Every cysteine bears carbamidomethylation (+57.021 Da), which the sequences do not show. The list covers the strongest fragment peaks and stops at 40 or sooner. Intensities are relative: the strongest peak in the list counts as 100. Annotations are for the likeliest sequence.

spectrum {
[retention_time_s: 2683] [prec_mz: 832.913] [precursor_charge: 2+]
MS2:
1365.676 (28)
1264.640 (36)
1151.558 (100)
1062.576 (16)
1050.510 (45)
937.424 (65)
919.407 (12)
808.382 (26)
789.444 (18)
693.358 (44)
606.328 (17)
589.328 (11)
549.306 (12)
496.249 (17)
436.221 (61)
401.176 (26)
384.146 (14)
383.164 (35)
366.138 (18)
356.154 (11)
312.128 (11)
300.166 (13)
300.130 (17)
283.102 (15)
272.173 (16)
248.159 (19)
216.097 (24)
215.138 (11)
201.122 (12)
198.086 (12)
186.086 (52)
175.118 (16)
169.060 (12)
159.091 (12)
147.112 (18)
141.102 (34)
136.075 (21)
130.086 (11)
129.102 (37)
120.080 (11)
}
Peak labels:
y1 +K: 147.112
y2 +T: 248.159
y4 +GM: 436.221
y5 +I: 549.306
y6 +G: 606.328
y7 +S: 693.358
y8 +D: 808.382
y9 +E: 937.424
y10 +I: 1050.510
y11 +T: 1151.558
y12 +L: 1264.640
y13 +T: 1365.676
b2 +AN: 186.086
b3 +N: 300.130
b4 +T: 401.176
y1-H2O: 129.102
y1-NH3: 130.086
y9-H2O: 919.407
b2-NH3: 169.060
b3-NH3: 283.102
b4-H2O: 383.164
b4-NH3: 384.146
b5-H2O: 496.249
int(NT-H2O): 198.086
int(TL): 215.138
int(NT): 216.097
Rank 1: ANNTLTIEDSGIGMTK
Match probability: 0.99
Runners-up: n/a
Cleavages seen: 13 of 15; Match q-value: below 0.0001; Measured neutral mass: 1663.811 Da; Residues whose order the peaks leave open: A1-N2, G13-M14

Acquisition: Sample source (organism): Phaeodactylum tricornutum. The sample: material: cells. The protein sample was treated with trypsin for digestion. The experiment used Q Exactive Plus as its mass spectrometer.